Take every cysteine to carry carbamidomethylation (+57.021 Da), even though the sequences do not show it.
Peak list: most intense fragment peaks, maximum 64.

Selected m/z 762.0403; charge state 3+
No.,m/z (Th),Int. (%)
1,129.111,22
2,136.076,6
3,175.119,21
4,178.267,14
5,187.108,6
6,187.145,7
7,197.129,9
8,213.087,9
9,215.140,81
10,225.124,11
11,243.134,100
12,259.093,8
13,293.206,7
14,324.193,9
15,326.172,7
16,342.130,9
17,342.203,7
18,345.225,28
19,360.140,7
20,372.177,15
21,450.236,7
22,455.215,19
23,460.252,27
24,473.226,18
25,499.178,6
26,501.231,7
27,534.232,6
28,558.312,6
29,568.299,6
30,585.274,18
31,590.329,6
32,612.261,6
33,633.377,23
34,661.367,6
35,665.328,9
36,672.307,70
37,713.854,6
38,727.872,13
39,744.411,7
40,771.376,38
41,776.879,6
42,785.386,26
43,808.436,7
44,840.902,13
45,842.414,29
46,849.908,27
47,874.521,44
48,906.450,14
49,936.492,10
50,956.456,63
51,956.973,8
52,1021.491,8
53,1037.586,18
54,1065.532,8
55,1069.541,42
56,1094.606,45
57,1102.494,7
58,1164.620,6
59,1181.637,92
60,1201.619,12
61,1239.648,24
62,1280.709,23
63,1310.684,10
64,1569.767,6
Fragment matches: b2 at 243.13, a2 at 215.14, y6 at 672.31, y9 at 956.46, y10 at 1069.54, y7 at 771.38, y8 at 842.41, y17²⁺ at 849.91, y16²⁺ at 785.39, y12 at 1239.65, y1 at 175.12, b4-H2O at 455.22, y5 at 585.27, b4 at 473.23, b3 at 372.18, y18²⁺ at 906.45, y15²⁺ at 727.87, y17-H2O²⁺ at 840.90, b2-H2O at 225.12, y13 at 1310.68, internal-EET-H2O at 342.13, y19²⁺ at 956.97, y20²⁺ at 1021.49, internal-EE at 259.09, internal-EET at 360.14, b11 at 1102.49, y16-NH3²⁺ at 776.88, y16 at 1569.77, b5-H2O at 568.30, y11-H2O at 1164.62, internal-VS at 187.11
Ranked matches:
* IEETLEN[+0.9840]GSAGLLNAVSGTHDR, 0.99
Modifications: deamidation on N7
Elemental formula: C94H154N28O38
Monoisotopic mass: 2283.0979 Da
Precursor error: +0.5 ppm
Share of listed intensity explained: 59%
Bond coverage: 16 of 21
Order not fixed by the main ion series: I1-E2, G8-S9, G18-D21

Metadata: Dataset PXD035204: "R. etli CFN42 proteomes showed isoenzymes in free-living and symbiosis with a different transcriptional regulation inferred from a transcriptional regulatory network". Taxon: Rhizobium etli CFN 42. Experimental condition: strain: CFN42; material: free-living cells; setting: free-living culture; time: 6 h growth; medium: minimal medium with ammonium chloride and succinate. Digestion of the proteins employed trypsin. Tandem mass spectra were obtained on LTQ by means of HCD fragmentation.